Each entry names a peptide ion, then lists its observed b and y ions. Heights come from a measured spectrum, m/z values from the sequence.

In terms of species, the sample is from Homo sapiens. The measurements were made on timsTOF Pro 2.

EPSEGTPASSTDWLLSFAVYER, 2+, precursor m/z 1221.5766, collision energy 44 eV
(443.1772,45) b4;
(500.1987,68) b5;
(943.4003,65) b10;
(984.5149,100) y8;
(1044.4480,25) b11;
(1458.6383,45) b14

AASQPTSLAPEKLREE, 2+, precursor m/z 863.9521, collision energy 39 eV
(358.1721,49) b4;
(546.2882,34) y4;
(674.3832,100) y5;
(756.3887,71) b8;
(827.4258,52) b9;
(900.4785,75) y7;
(971.5156,92) y8;
(1171.6317,52) y10;
(1369.7322,38) y12

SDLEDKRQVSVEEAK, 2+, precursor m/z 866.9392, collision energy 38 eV
(347.1925,94) y3;
(662.3356,56) y6;
(972.4745,43) b8;
(1045.5636,100) y9;
(1173.6586,40) y10

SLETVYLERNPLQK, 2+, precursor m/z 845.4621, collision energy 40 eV
(275.1714,75) y2;
(431.2137,44) b4;
(485.3082,54) y4;
(530.2820,100) b5;
(599.3511,63) y5;
(693.3454,58) b6;
(755.4523,46) y6;
(884.4948,53) y7;
(935.4720,35) b8;
(997.5789,22) y8;
(1091.5731,41) b9;
(1160.6422,70) y9;
(1205.6161,86) b10;
(1259.7107,42) y10;
(1302.6688,20) b11;
(1360.7583,10) y11;
(1415.7529,28) b12

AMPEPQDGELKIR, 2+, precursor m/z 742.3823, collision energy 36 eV
(300.1376,57) b3;
(416.2980,100) y3;
(429.1802,43) b4;
(526.2330,50) b5;
(529.3820,55) y4;
(658.4246,22) y5;
(715.4461,33) y6;
(769.3185,30) b7;
(830.4730,24) y7;
(958.5316,24) y8;
(1055.5844,56) y9;
(1184.6270,69) y10;
(1196.5616,40) b11;
(1281.6797,36) y11;
(1309.6456,56) b12

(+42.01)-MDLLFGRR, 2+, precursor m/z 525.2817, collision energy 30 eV
(289.0853,51) b2;
(331.2201,35) y2;
(402.1693,100) b3;
(535.3099,88) y4;
(648.3940,43) y5;
(875.4444,62) b7;
(876.5050,46) y7

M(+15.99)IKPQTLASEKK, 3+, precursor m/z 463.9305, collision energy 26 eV
(261.1267,9) b2;
(275.2078,14) y2;
(307.6702,9) b5++;
(338.2054,14) y6++;
(358.1940,24) b6++;
(389.2217,8) b3;
(404.2504,9) y3;
(414.7360,23) b7++;
(450.2546,21) b8++;
(452.7585,11) y8++;
(486.2745,7) b4;
(491.2824,100) y4;
(501.2849,39) y9++;
(562.3195,95) y5;
(565.3324,39) y10++;
(614.3331,18) b5;
(621.8745,17) y11++;
(622.3394,14) b11++;
(675.4036,34) y6;
(715.3807,29) b6;
(776.4512,40) y7;
(828.4648,10) b7;
(899.5019,9) b8;
(904.5098,13) y8;
(986.5339,3) b9;
(1001.5626,10) y9